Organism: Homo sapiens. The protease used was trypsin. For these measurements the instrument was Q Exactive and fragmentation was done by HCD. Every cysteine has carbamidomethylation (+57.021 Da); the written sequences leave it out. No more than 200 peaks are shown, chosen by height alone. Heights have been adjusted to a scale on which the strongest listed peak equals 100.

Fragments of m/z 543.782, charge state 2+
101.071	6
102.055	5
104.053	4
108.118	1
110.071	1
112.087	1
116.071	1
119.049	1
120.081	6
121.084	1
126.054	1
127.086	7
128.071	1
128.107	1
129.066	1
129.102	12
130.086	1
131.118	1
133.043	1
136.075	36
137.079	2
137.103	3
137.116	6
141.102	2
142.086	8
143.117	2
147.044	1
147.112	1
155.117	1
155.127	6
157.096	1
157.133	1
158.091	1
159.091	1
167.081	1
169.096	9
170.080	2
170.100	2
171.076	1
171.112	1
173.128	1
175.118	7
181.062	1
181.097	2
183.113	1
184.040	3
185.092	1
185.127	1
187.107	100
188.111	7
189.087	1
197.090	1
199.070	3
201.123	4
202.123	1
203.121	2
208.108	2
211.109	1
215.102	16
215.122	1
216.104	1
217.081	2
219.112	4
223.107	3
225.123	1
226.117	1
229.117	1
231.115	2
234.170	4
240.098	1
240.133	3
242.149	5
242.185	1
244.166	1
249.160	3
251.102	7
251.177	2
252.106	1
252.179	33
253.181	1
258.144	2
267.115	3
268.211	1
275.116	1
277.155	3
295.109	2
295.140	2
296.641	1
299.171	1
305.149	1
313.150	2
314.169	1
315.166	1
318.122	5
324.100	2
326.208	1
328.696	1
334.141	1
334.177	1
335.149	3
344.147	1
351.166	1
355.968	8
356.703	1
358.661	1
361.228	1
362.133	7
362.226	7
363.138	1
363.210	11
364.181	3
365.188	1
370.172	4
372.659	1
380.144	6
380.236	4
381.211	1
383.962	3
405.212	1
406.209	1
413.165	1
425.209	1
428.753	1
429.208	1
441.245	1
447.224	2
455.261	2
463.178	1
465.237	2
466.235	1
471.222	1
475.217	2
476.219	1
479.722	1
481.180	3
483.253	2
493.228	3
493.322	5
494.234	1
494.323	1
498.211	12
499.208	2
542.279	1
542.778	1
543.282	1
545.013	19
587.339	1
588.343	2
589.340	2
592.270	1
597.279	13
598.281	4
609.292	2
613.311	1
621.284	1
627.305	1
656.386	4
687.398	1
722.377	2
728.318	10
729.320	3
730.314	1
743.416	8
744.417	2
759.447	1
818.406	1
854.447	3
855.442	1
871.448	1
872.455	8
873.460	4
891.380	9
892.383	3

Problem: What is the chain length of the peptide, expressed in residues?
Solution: Residue count: 9.

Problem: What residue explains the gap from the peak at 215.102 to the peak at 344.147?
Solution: The separation is 129.045, consistent with glutamate (E) at residue mass 129.043.

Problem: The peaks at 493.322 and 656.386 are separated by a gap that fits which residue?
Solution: Gap 163.064: tyrosine (Y), residue mass 163.063.

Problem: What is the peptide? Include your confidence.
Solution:
1. DVESYLQPK[Label:13C(6)15N(2)]: 99%

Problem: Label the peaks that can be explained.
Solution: y1 = 155.13, y2 = 252.18, y3 = 380.24, y4 = 493.32, y5 = 656.39, y5^2 = 328.70, y6 = 743.42, y7 = 872.46, b2 = 215.10, b3 = 344.15, y1-H2O = 137.12, y2-H2O = 234.17, y3-H2O = 362.23, y3-NH3 = 363.21, y7-H2O = 854.45, b2-H2O = 197.09, b4-H2O = 413.17, a2 = 187.11, int. ES-CO = 189.09, int. ES-H2O = 199.07, int. VE-CO = 201.12, int. VE-H2O = 211.11, int. ES = 217.08, int. SY-CO = 223.11, int. QP = 226.12, int. VE = 229.12, int. LQ = 242.15, int. YL-CO = 249.16, int. SY = 251.10, int. YL = 277.16, int. ESY-H2O = 362.13, int. ESY = 380.14, int. YLQ = 405.21, int. ESYL = 493.23, Imm-Q = 101.07, Imm-E = 102.06, Imm-Y = 136.08, Imm-Y isotope = 137.08, a2 isotope = 188.11, b2 isotope = 216.10, int. SY isotope = 252.11, y2 isotope = 253.18, int. ESY-H2O isotope = 363.14, int. ESYL isotope = 494.23, y4 isotope = 494.32, y6 isotope = 744.42, y7 isotope = 873.46

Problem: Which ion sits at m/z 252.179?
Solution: That peak, m/z 252.179, is y2: the last 2 residues (PK), charge 1+.

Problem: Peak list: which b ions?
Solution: b2 and b3.

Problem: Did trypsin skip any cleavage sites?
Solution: The peptide contains none.